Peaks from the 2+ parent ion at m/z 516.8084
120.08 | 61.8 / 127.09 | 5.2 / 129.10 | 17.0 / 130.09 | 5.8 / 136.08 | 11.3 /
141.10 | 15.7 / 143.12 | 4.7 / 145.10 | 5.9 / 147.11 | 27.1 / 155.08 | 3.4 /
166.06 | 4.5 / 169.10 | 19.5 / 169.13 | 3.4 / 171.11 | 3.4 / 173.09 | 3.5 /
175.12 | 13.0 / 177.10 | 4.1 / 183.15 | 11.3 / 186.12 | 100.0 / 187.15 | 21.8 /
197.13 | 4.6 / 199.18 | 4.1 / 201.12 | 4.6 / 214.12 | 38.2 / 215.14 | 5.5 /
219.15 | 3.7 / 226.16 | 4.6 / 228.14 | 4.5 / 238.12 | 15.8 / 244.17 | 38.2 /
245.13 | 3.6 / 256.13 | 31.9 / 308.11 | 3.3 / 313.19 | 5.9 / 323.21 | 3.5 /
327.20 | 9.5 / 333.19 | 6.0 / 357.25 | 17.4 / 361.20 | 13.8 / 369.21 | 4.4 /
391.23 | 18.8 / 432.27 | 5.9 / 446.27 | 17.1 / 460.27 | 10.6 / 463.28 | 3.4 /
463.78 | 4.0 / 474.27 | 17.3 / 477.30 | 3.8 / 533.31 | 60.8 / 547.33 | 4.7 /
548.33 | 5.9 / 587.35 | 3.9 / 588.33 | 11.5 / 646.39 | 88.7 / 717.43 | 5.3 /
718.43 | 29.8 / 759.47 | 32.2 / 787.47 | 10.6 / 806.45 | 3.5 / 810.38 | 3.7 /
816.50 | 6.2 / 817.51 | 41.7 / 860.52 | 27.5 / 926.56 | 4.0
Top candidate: ATTILSLASR - very high, 99%
Modifications: none | Molecular formula: C44H81N13O15 | Calculated monoisotopic mass: 1031.5975 Da | Intensity explained: 30% | Bonds covered: 7 of 9 | Measured neutral mass: 1031.602 Da | Order not fixed by the main ion series: A1-T2, A8-S9
Peak assignments: [(145.10, "a2"), (155.08, "b2-H2O"), (173.09, "b2"), (175.12, "y1"), (245.13, "y2-NH3"), (256.13, "b3-H2O"), (333.19, "y3"), (369.21, "b4-H2O"), (446.27, "y4"), (533.31, "y5"), (646.39, "y6"), (759.47, "y7"), (860.52, "y8")]

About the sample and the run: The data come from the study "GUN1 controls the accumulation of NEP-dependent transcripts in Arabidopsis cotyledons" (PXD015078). Sample: Arabidopsis thaliana. Experimental condition: strain: Col-0; genotype: wild type; material: seedlings (cotyledons); treatment: lincomycin; time: 6 days after sowing; extract: soluble protein fraction. Digest: trypsin. Data were collected on Q Exactive.